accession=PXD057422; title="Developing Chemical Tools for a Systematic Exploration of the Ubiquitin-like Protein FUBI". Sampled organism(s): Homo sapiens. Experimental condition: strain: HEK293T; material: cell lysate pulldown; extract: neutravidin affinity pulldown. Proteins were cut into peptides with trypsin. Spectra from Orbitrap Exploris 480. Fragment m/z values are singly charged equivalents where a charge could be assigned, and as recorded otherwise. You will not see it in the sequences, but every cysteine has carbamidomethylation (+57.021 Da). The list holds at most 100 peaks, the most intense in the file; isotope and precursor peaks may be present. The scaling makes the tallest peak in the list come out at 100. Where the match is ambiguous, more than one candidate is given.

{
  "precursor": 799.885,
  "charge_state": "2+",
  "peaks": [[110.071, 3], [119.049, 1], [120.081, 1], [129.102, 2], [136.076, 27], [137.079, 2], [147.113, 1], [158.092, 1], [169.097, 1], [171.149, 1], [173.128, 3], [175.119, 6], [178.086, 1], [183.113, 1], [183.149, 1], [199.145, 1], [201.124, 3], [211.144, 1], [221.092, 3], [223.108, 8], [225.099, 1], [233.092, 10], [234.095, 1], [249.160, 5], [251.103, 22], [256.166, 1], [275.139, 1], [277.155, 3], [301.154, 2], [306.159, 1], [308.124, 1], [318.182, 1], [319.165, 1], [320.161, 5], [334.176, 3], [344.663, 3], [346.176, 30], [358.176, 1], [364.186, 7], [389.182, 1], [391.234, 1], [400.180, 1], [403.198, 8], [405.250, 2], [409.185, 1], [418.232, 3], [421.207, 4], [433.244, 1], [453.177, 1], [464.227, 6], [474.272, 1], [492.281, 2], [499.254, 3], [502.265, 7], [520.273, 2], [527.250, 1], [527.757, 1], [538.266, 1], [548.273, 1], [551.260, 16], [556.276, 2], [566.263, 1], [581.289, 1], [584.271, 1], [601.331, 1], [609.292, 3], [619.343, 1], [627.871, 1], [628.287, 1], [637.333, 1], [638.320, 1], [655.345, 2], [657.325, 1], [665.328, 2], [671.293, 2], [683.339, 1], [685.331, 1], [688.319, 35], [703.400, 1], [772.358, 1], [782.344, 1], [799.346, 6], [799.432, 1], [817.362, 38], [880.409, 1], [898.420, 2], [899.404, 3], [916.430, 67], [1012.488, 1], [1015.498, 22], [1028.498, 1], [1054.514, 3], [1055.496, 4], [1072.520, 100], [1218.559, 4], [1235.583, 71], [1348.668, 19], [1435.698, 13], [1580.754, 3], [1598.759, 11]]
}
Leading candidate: YSLYGVVEHSGTMR (confidence 0.99)
Modifications: none | Formula: C70H107N19O22S | Bonds covered: 12 of 13 | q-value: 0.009 | Measured neutral mass: 1597.755 Da | Peptide ends: one end was not made by the enzyme | Stretches of unproven order: G11-T12
Peak annotations:
ion	m/z
y1	175.12
y2	306.16
y4	464.23
y5	551.26
y6	688.32
y7	817.36
y7²⁺	409.19
y8	916.43
y9	1015.50
y10	1072.52
y11	1235.58
y12	1348.67
y13	1435.70
b2	251.10
b3	364.19
b4	527.25
b5	584.27
b6	683.34
y1-NH3	158.09
y6-NH3	671.29
y7-H2O²⁺	400.18
y8-H2O	898.42
y8-NH3	899.40
y10-H2O	1054.51
y10-NH3	1055.50
y11-NH3	1218.56
y11-H2O²⁺	609.29
b2-H2O	233.09
b3-H2O	346.18
b5-H2O	566.26
b6-H2O	665.33
a2	223.11
a4	499.25
a5	556.28
a6	655.35
p	1598.76
int VV-CO	171.15
int SL-CO	173.13
int SL-H2O	183.11
int VV	199.15
int SL	201.12
int YG	221.09
int HS	225.10
int LY-CO	249.16
int GVV	256.17
int LY	277.16
int YGV	320.16
int LYG	334.18
int SLYG	421.21
int LYGV	433.24
imm H	110.07
imm Y	136.08
imm Y iso1	137.08
b2-H2O iso1	234.10